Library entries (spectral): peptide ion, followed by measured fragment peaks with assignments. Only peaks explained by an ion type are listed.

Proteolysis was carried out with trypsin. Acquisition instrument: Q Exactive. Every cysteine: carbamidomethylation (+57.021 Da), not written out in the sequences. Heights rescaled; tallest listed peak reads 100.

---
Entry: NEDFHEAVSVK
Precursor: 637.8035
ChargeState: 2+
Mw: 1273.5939
mzs: [102.055, 110.071, 120.081, 129.102, 130.086, 147.113, 159.112, 187.107, 216.097, 226.081, 227.066, 244.092, 246.181, 267.109, 285.134, 320.134, 333.211, 338.145, 342.091, 359.118, 400.158, 414.173, 437.210, 458.746, 485.214, 503.317, 529.201, 614.349, 615.250, 632.358, 643.244, 769.417, 772.283, 825.305, 843.325, 925.363, 942.387, 1011.407, 1012.393, 1029.428, 1031.513]
intensities: [22, 74, 20, 70, 71, 100, 15, 5, 34, 20, 14, 39, 23, 20, 10, 5, 37, 6, 11, 29, 7, 4, 11, 14, 5, 17, 20, 4, 5, 34, 11, 64, 23, 6, 28, 4, 6, 8, 6, 5, 5]
ann: ["immonium E", "immonium H", "immonium F", "y1-18", "y1-17", "y1", "int VS-28", "int VS", "a2", "b2-18", "b2-17", "b2", "y2", "int HE", "int FH", "int HEA-18", "y3", "int HEA", "b3-17", "b3", "int DFH", "int FHE", "int HEAV", "y8(2+)", "int FHEA", "y5", "int EDFH", "y6-18", "a5", "y6", "b5", "y7", "b6", "b7-18", "b7", "b8-17", "b8", "b9-18", "b9-17", "b9", "y9"]
Est. probability: 0.99

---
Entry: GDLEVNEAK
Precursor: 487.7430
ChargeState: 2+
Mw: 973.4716
mzs: [102.055, 129.102, 130.086, 145.061, 147.113, 173.055, 200.138, 201.123, 214.118, 215.139, 216.097, 218.149, 226.081, 229.118, 243.134, 244.092, 258.144, 268.128, 286.138, 315.130, 325.151, 329.181, 343.160, 347.192, 397.172, 414.198, 444.208, 461.235, 472.202, 560.303, 671.334, 689.344, 802.427]
intensities: [13, 41, 16, 18, 29, 20, 8, 33, 14, 31, 5, 65, 12, 12, 26, 44, 4, 3, 13, 22, 19, 34, 33, 17, 6, 6, 14, 54, 16, 100, 33, 79, 7]
ann: ["immonium E", "y1-18", "y1-17", "a2", "y1", "b2", "y2-18", "y2-17", "int VN", "int LE-28", "int NE-28", "y2", "int NE-18", "int DL", "int LE", "int NE", "a3", "b3-18", "b3", "int NEA", "int EVN-18", "y3-18", "int EVN", "y3", "b4-18", "int VNEA", "y4-17", "y4", "int EVNE", "y5", "y6-18", "y6", "y7"]
Est. probability: 0.99